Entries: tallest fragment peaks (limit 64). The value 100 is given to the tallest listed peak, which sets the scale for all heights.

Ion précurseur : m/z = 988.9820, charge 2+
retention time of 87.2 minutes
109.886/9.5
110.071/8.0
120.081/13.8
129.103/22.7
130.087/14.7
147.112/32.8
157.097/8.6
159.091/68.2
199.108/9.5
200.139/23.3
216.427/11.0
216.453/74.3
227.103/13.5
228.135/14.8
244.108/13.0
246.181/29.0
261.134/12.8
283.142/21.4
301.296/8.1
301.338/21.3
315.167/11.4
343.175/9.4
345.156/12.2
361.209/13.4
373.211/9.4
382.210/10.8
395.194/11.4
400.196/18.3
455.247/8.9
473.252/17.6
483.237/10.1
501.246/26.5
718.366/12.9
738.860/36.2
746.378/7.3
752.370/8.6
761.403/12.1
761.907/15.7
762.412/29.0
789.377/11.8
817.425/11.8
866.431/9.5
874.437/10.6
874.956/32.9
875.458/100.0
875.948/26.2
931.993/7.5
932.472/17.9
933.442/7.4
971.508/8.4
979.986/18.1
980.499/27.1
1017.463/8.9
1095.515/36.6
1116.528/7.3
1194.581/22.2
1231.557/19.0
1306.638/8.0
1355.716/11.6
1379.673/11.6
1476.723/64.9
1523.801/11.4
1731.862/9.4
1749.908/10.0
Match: GVWGTPGQVYDVEEVDVK (confidence 99%)
Observed mass: 1975.949 Da
Order not fixed by the main ion series: G1-V2, G7-Q8, E13-V15
Assignments:
109.886/9.5 unknown
110.071/8.0 unknown
120.081/13.8 unknown
129.103/22.7 a2
130.087/14.7 y1-NH3
147.112/32.8 y1
157.097/8.6 b2
159.091/68.2 imm. W
199.108/9.5 internal TP
200.139/23.3 internal QV-CO
216.427/11.0 unknown
216.453/74.3 unknown
227.103/13.5 unknown
228.135/14.8 internal QV
244.108/13.0 internal WG
246.181/29.0 y2
261.134/12.8 unknown
283.142/21.4 internal PGQ
301.296/8.1 unknown
301.338/21.3 unknown
315.167/11.4 unknown
343.175/9.4 b3
345.156/12.2 internal WGT
361.209/13.4 y3
373.211/9.4 unknown
382.210/10.8 internal PGQV
395.194/11.4 unknown
400.196/18.3 b4
455.247/8.9 unknown
473.252/17.6 a5
483.237/10.1 b5-H2O
501.246/26.5 b5
718.366/12.9 y6
738.860/36.2 y13^2+
746.378/7.3 unknown
752.370/8.6 unknown
761.403/12.1 unknown
761.907/15.7 unknown
762.412/29.0 unknown
789.377/11.8 y14^2+
817.425/11.8 y7
866.431/9.5 unknown
874.437/10.6 unknown
874.956/32.9 unknown
875.458/100.0 unknown
875.948/26.2 unknown
931.993/7.5 unknown
932.472/17.9 y8
933.442/7.4 unknown
971.508/8.4 unknown
979.986/18.1 precursor-H2O^2+
980.499/27.1 unknown
1017.463/8.9 unknown
1095.515/36.6 y9
1116.528/7.3 unknown
1194.581/22.2 y10
1231.557/19.0 unknown
1306.638/8.0 unknown
1355.716/11.6 unknown
1379.673/11.6 y12
1476.723/64.9 y13
1523.801/11.4 unknown
1731.862/9.4 unknown
1749.908/10.0 unknown

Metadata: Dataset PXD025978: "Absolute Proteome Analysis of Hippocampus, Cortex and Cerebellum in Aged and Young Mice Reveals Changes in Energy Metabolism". Biological source: Mus musculus. The sample: strain: C57BL/10J; extract: SDS lysate, MED FASP LysC and trypsin digest. Digestion enzyme: trypsin. Precursors were fragmented using HCD; instrument: Q Exactive HF.